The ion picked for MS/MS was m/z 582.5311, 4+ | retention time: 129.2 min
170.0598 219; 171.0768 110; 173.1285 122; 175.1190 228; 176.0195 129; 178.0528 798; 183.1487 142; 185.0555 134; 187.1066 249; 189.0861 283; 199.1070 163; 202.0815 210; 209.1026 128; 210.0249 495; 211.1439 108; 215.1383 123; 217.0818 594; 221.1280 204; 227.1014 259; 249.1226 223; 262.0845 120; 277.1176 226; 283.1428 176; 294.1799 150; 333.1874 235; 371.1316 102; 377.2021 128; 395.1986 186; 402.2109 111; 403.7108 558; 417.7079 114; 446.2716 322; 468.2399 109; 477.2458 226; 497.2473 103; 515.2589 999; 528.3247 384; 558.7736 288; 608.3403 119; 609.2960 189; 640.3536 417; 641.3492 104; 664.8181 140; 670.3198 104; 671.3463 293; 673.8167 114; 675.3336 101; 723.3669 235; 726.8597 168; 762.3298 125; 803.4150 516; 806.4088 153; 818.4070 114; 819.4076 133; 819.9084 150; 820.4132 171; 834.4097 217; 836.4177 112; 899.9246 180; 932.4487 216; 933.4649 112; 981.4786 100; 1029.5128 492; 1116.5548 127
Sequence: RKEQEYFETSPEYGHLASR, probability 99%
PTMs: none
Chemical formula: C102H151N29O34
Calculated monoisotopic mass: 2326.0978 Da
Matched intensity: 36%
From protein: Phragmoplastin DRP1C (DRP1C, Q8LF21)
Neutral mass: 2326.095 Da
Peak annotations: 175.1190 is y1, 333.1874 is y3, 402.2109 is y7(2+), 417.7079 is b6(2+), 446.2716 is y4, 515.2589 is y9(2+), 558.7736 is y10(2+), 609.2960 is y11(2+), 640.3536 is y6, 664.8181 is y12-H2O(2+), 671.3463 is b5, 673.8167 is y12(2+), 803.4150 is y7, 806.4088 is a6, 834.4097 is b6, 932.4487 is y8, 981.4786 is b7, 1029.5128 is y9

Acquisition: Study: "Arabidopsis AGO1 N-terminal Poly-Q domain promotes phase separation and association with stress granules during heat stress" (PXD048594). The sample under study is from Arabidopsis thaliana. The sample: material: seedlings, GFP immunoprecipitate. The protease used was trypsin. For these measurements the instrument was Q Exactive Plus.